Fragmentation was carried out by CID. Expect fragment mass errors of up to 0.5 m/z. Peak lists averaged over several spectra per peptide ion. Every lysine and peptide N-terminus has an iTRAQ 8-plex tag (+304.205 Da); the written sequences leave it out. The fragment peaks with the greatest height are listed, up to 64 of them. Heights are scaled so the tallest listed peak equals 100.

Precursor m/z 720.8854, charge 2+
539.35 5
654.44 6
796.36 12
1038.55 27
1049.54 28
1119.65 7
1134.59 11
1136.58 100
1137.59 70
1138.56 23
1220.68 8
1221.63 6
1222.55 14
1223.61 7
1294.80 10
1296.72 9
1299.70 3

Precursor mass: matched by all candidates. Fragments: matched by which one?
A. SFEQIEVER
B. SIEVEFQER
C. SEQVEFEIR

Best fit: A

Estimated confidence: 0.99
Fragment ions: 539.35 = b2, 796.36 = b4, 1038.55 = b6, 1049.54 = y8, 1119.65 = b7-H2O